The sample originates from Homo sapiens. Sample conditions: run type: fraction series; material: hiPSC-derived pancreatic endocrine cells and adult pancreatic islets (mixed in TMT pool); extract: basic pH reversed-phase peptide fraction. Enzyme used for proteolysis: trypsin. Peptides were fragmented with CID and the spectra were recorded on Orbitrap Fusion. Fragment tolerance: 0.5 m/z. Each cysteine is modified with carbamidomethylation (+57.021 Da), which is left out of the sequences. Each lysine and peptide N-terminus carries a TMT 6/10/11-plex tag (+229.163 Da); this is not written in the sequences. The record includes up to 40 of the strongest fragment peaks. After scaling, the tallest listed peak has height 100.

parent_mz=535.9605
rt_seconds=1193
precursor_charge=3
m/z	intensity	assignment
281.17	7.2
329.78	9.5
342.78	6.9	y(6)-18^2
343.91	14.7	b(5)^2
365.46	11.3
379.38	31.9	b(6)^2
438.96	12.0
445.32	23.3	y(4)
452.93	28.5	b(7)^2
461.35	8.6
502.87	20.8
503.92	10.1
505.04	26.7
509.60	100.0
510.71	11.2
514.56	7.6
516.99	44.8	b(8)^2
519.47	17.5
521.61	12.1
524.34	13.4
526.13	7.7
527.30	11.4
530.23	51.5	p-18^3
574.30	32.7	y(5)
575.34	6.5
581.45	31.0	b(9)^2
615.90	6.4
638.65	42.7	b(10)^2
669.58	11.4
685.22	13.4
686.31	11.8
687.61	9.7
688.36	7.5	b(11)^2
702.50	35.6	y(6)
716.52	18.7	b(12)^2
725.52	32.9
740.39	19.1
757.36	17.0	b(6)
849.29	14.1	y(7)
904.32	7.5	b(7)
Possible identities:
1. RAASAAFQENVGR, 0.99
Theoretical neutral mass: 1604.8586 Da | Precursor mass error: +0.7 ppm | Explained intensity: 51% | Cleavages seen: 8 of 12 | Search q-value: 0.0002 | Order not fixed by the main ion series: R1-A5